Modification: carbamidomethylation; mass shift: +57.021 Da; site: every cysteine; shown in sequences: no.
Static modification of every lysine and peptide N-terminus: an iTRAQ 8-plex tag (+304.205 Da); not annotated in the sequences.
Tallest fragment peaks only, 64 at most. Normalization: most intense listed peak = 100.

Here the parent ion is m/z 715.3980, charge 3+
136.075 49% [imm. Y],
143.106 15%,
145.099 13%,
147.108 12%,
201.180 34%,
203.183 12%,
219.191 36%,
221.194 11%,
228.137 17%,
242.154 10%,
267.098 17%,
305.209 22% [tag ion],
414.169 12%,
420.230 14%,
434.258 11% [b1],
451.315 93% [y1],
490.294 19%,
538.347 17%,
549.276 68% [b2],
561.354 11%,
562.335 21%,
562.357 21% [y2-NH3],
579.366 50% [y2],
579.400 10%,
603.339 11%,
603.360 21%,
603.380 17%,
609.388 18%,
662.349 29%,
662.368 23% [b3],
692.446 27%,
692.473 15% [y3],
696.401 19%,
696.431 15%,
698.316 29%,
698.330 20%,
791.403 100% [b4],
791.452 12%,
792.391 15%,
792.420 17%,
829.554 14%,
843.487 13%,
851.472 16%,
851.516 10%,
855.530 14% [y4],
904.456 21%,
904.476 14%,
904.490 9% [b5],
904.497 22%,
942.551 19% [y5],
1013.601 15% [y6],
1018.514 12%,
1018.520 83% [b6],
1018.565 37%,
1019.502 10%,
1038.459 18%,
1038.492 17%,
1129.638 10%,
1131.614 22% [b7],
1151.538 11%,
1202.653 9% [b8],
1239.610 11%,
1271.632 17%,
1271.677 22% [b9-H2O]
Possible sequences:
1) EDIELNLASYLQK - very strong
Cleavages seen: 12 of 12; Observed mass: 2143.172 Da

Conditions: Sample species: Arachis hypogaea. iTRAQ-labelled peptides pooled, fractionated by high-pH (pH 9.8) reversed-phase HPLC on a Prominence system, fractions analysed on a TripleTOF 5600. Experimental condition: run type: fraction series; material: shell; extract: high-pH reversed-phase peptide fraction; itraq channels: mixed treatment conditions. Digestion enzyme: trypsin. Spectrometer: TripleTOF 5600.